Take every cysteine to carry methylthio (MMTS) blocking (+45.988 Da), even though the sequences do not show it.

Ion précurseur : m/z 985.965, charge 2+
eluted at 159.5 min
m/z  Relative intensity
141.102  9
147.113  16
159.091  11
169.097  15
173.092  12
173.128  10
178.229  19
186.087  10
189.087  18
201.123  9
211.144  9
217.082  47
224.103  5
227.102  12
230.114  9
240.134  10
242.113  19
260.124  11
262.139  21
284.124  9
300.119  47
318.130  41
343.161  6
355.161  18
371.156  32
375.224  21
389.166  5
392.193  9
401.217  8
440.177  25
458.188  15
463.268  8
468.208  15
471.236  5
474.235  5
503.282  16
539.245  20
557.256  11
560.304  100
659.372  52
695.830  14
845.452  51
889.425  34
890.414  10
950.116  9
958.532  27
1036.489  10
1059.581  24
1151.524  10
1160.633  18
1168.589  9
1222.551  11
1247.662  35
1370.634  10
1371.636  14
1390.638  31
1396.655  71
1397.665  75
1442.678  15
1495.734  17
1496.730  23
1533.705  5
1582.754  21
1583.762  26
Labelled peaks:
- 147.113: y1
- 262.139: y2
- 375.224: y3
- 503.282: y4
- 560.304: y5
- 659.372: y6
- 845.452: y7
- 958.532: y8
- 1059.581: y9
- 1160.633: y10
- 1247.662: y11
- 1396.655: y12
- 1495.734: y13
- 1582.754: y14
- 217.082: b2
- 318.130: b3
- 389.166: b4
- 300.119: b3-H2O
- 371.156: b4-H2O
- 458.188: b5-H2O
- 557.256: b6-H2O
- 189.087: a2
- 173.092: internal TA
- 186.087: internal GQ
- 242.113: internal TAS-H2O
- 260.124: internal TAS
- 401.217: internal TLW
- 471.236: internal WVGQ
- 159.091: Imm-W
- 1397.665: y12 isotope
- 1496.730: y13 isotope
- 1583.762: y14 isotope
Ranking:
- SETASVCSTTLWVGQLDK, probability 0.99
Modified residues: only the fixed ones
Backbone bonds with an ion: 16 of 17
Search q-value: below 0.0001
From protein: SR-related and CTD-associated factor 4 (Scaf4, Q7TSH6)
Protein's organism: Mus musculus
Stretches of unproven order: S1-E2

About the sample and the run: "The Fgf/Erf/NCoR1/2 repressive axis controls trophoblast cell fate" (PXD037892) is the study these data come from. Biological source: Mus musculus. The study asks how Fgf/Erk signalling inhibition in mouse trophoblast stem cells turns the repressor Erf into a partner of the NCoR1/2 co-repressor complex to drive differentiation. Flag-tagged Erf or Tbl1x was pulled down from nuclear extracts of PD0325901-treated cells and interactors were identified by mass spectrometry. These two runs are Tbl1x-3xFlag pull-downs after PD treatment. Sample details: strain: TSGFP trophoblast stem cell line; material: trophoblast stem cells; genotype: Tbl1x-3xFlag overexpression; treatment: PD0325901; dose: 3 µM; extract: anti-FLAG co-immunoprecipitation of nuclear extract, on-bead digest; method: Orbitrap Fusion Lumos. Proteolytic enzyme: trypsin. The peptide ions were fragmented by HCD.